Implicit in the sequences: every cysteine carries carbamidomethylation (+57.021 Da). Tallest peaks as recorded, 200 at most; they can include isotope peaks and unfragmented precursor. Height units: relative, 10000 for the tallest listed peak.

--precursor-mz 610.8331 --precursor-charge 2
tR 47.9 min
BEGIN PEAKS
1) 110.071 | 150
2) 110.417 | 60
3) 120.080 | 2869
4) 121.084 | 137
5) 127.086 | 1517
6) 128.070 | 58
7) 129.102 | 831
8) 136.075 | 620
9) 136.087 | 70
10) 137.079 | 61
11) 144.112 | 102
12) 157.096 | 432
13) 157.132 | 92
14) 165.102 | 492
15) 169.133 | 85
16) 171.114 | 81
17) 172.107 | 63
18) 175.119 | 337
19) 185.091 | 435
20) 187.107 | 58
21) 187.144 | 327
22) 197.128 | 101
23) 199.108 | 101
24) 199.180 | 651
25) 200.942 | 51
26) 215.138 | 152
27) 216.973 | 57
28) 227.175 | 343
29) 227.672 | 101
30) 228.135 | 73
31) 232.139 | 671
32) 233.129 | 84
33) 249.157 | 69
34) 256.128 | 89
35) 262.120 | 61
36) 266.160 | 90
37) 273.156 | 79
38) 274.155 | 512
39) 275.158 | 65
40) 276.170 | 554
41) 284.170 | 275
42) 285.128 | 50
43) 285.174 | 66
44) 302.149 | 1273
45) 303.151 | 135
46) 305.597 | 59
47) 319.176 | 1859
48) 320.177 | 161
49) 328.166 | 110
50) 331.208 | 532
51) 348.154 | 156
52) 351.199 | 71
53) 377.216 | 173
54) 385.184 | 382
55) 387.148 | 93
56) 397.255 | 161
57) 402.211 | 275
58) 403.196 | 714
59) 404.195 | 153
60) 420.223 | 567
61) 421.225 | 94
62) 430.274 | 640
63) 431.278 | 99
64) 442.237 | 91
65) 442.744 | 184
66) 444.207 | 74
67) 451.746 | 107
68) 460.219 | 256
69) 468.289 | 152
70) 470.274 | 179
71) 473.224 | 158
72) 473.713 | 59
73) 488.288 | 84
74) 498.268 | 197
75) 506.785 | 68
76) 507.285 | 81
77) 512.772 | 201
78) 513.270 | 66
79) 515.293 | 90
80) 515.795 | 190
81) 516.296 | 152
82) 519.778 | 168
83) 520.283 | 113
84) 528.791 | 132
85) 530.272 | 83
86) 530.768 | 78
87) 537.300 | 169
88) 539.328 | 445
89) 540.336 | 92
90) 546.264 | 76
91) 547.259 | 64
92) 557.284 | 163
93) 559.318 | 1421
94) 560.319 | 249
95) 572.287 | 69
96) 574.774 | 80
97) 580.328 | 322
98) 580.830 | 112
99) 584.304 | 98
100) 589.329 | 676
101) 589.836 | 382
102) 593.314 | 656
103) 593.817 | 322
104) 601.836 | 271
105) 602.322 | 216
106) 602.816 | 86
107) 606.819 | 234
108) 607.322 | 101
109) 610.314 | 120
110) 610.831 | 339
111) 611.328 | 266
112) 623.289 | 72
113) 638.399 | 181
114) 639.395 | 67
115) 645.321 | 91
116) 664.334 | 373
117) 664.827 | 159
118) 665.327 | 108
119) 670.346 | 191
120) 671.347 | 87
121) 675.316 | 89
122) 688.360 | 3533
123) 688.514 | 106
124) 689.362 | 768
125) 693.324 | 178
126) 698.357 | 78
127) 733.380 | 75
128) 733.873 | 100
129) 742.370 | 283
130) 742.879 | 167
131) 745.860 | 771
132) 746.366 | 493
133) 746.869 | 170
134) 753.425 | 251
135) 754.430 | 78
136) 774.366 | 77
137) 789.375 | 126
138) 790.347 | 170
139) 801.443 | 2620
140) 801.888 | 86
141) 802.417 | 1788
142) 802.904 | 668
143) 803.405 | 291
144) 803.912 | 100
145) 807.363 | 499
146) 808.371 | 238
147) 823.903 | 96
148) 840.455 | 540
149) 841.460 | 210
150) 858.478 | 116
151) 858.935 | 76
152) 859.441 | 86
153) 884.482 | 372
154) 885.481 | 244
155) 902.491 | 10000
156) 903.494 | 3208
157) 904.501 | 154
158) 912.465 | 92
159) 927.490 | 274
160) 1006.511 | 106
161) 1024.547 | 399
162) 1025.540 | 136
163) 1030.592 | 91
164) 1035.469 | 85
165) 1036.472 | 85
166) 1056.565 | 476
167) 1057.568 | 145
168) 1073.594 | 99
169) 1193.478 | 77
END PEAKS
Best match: FK[+43.0058]TIEEVVGR
Posterior probability: 90%
Mods: carbamylation on K2 | Molecular formula: C54H89N15O17 | Precursor mass error: -3.6 ppm | Cleavages seen: 9 of 9 | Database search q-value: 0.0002 | Taxon: Homo sapiens | Order not shown by the fragments: none
What each peak is: [(175.12, "y1"), (232.14, "y2"), (331.21, "y3"), (430.27, "y4"), (559.32, "y5"), (688.36, "y6"), (801.44, "y7"), (902.49, "y8"), (451.75, "y8(2+)"), (1073.59, "y9"), (537.30, "y9(2+)"), (319.18, "b2"), (420.22, "b3"), (670.35, "y6-H2O"), (884.48, "y8-H2O"), (442.74, "y8-H2O(2+)"), (1056.57, "y9-NH3"), (528.79, "y9-NH3(2+)"), (302.15, "b2-NH3"), (402.21, "b3-H2O"), (403.20, "b3-NH3"), (515.29, "b4-H2O"), (645.32, "b5-NH3"), (774.37, "b6-NH3"), (602.32, "prec-NH3(2+)"), (610.83, "prec(2+)"), (129.10, "VG-CO internal"), (157.10, "VG internal"), (187.14, "TI-CO internal"), (197.13, "TI-H2O internal"), (215.14, "TI internal"), (273.16, "K[+43.0058]T internal"), (473.22, "TIEE internal"), (120.08, "imm F"), (121.08, "imm F 13C"), (303.15, "b2-NH3 13C"), (320.18, "b2 13C"), (421.23, "b3 13C"), (431.28, "y4 13C"), (560.32, "y5 13C"), (611.33, "prec(2+) 13C"), (671.35, "y6-H2O 13C"), (689.36, "y6 13C"), (885.48, "y8-H2O 13C"), (903.49, "y8 13C"), (904.50, "y8 13C2"), (1057.57, "y9-NH3 13C")]

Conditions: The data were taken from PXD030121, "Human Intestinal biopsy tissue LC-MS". organism=Homo sapiens. Experimental condition: material: colon biopsy tissue; clinical group: severe ulcerative colitis; treatment: none (no infliximab history). For digestion, trypsin was used. Instrument: Orbitrap Exploris 480, HCD.